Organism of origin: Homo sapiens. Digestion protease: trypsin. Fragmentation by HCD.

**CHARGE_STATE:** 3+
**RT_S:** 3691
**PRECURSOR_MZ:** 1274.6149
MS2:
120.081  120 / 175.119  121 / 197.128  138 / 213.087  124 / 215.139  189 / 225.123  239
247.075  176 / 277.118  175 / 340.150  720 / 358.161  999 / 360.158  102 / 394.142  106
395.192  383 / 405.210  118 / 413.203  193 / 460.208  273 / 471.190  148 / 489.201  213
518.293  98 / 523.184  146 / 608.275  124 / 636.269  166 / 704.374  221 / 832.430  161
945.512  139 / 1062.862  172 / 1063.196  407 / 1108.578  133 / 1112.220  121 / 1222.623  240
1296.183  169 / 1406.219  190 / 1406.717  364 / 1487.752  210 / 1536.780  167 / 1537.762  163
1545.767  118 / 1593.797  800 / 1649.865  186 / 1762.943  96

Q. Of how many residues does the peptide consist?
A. It has 31 residues.

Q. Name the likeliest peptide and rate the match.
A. ELDMFPDYGYGWFHTSLILEGKNYLQWLTER [0.99]

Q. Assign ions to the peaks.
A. y1+ at 175.119, y3+ at 405.210, y4+ at 518.293, y5+ at 704.374, y6+ at 832.430, y7+ at 945.512, y8+ at 1108.578, y9+ at 1222.623, y12+ at 1536.780, y13+ at 1649.865, y14+ at 1762.943, y21++ at 1296.183, y23++ at 1406.219, y24++ at 1487.752, y26++ at 1593.797, b3+ at 358.161, b4+ at 489.201, b5+ at 636.269, b2-H2O+ at 225.123, b3-H2O+ at 340.150, b4-H2O+ at 471.190, a2+ at 215.139, a5+ at 608.275, internal-PD at 213.087, internal-DM at 247.075, internal-LDM at 360.158, internal-DMF at 394.142, F immonium at 120.081, y23++ iso1 at 1406.717